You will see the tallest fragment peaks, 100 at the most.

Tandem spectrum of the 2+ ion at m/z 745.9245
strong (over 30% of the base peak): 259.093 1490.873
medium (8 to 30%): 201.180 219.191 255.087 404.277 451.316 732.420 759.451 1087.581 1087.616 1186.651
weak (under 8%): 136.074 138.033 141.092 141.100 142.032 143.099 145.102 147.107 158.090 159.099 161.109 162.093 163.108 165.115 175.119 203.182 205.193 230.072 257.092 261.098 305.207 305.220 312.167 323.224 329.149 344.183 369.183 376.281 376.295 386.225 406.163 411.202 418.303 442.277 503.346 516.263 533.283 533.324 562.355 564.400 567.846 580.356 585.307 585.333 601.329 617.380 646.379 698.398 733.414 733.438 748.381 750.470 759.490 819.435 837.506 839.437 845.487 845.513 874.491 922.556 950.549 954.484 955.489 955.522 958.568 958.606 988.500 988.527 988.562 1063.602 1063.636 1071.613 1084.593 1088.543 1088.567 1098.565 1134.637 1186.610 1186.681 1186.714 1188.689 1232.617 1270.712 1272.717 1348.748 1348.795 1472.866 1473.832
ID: [iTRAQ8plex]-VVNDIIFGPGR [firm]
Intensity explained: 39%
Backbone bonds with an ion: 7 of 10
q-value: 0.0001
Stretches of unproven order: F7-G10
Fragment matches:
| m/z | ion |
|---|---|
| 175.119 | y1 |
| 533.283 | y5 |
| 646.379 | y6 |
| 759.451 | y7 |
| 874.491 | y8 |
| 988.527 | y9 |
| 1087.581 | y10 |
| 404.277 | b1 |
| 503.346 | b2 |
| 617.380 | b3 |
| 732.420 | b4 |
| 845.513 | b5 |
| 958.606 | b6 |
| 158.090 | y1-NH3 |
| 312.167 | y3-NH3 |
| 369.183 | y4-NH3 |
| 516.263 | y5-NH3 |
| 376.281 | a1 |
| 1490.873 | parent |

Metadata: Sample: Arachis hypogaea. Experimental condition: run type: fraction series; material: shell; extract: high-pH reversed-phase peptide fraction; itraq channels: mixed treatment conditions. enzyme=trypsin. Instrument for these spectra: TripleTOF 5600.